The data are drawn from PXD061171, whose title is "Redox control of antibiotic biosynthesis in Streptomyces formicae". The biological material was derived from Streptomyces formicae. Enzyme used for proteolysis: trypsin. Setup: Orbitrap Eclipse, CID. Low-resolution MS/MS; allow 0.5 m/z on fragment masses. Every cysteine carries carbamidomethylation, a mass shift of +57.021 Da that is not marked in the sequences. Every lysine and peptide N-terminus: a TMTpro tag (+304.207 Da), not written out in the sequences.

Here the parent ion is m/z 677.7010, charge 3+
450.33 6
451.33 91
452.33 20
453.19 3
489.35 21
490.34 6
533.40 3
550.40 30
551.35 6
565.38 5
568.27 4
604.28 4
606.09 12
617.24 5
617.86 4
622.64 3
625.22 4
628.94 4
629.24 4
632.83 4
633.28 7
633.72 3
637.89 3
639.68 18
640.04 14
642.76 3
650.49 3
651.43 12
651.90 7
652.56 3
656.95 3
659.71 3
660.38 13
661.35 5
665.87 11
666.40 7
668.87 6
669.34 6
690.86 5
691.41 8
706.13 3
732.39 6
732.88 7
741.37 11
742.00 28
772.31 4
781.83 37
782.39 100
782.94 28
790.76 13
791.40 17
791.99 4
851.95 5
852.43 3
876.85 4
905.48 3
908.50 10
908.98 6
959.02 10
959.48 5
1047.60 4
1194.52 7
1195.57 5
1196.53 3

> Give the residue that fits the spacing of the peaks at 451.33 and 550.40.
With a residue mass of 99.07, valine (V) matches the gap of 99.07.

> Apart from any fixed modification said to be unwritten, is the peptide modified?
The answer is no.

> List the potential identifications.
AIPGFDCEWTVK
Estimated probability: 99%

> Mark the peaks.
451.33 -> y1+; 452.33 -> y1+ M+1; 489.35 -> b2+; 490.34 -> b2+ M+1; 550.40 -> y2+; 551.35 -> y2+ M+1; 651.43 -> y3+; 690.86 -> b9++; 741.37 -> b10++; 781.83 -> b11-H2O++; 790.76 -> b11++; 905.48 -> b6+; 1194.52 -> b8+; 1195.57 -> b8+ M+1